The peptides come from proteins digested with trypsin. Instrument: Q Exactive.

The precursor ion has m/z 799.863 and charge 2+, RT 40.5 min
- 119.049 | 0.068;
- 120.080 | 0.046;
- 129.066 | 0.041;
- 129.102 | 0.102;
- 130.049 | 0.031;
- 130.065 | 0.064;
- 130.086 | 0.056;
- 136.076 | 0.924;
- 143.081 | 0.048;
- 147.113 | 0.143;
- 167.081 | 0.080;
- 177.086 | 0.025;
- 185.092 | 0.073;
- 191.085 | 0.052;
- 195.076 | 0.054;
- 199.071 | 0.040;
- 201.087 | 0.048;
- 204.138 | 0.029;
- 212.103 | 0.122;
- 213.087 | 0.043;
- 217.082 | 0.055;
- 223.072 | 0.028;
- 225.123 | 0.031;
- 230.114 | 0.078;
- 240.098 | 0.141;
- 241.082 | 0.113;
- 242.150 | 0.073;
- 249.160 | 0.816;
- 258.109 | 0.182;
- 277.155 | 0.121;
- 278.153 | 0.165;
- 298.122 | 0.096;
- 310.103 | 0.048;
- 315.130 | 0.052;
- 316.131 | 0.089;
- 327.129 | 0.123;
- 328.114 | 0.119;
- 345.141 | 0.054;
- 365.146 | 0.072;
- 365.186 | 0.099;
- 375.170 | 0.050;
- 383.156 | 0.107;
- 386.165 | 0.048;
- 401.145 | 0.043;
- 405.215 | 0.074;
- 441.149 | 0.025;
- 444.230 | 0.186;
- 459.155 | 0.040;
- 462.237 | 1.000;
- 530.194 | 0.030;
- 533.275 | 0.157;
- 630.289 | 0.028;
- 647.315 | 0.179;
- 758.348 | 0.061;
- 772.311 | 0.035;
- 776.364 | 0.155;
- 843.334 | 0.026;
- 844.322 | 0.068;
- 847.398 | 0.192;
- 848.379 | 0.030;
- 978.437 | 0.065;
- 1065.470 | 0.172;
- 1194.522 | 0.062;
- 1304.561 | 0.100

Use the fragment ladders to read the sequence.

At charge 2+, a precursor m/z of 799.863 gives a neutral mass of 1597.711 Da.

y ladder, starting at 19.018 for water plus a proton, read from the C-terminus:
y1 147.113: +128.095 = K
y2 278.153: +131.040 = M
y3 365.186: +87.033 = S
y4 462.237: +97.051 = P
y5 533.275: +71.038 = A
y6 647.315: +114.040 = N
y7 776.364: +129.049 = E
y8 847.398: +71.034 = A
y9 978.437: +131.039 = M
y10 1065.470: +87.033 = S
y11 1194.522: +129.052 = E
Step from the last y ion to MH+: 404.20 = a stretch of undetermined residues

b ladder, starting at 1.007 for a proton, read from the N-terminus:
b2 277.155: +276.148 = possibly L/I + Y
b3 405.215: +128.060 = Q

These steps get as far as <276.148>QESMAENAPSMK, leaving the gaps open.

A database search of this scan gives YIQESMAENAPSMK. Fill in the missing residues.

- YI: calculated 276.147, observed 276.148
Peptide mass: 1597.712 Da (calculated).

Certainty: 99%
Fragment ions:
* 129.102 = y1-H2O
* 130.086 = y1-NH3
* 136.076 = imm. Y
* 147.113 = y1
* 167.081 = int PS-H2O
* 185.092 = int PS
* 199.071 = int ES-H2O
* 201.087 = int AE
* 217.082 = int ES
* 230.114 = int QE-CO
* 240.098 = int QE-H2O
* 242.150 = int IQ
* 249.160 = a2
* 258.109 = int QE
* 277.155 = b2
* 278.153 = y2
* 298.122 = int PSM-H2O
* 315.130 = int AEN
* 316.131 = int PSM
* 327.129 = int QES-H2O
* 345.141 = int QES
* 365.186 = y3
* 386.165 = int AENA
* 405.215 = b3
* 444.230 = y4-H2O
* 462.237 = y4
* 533.275 = y5
* 630.289 = y6-NH3
* 647.315 = y6
* 758.348 = y7-H2O
* 776.364 = y7
* 847.398 = y8
* 978.437 = y9
* 1065.470 = y10
* 1194.522 = y11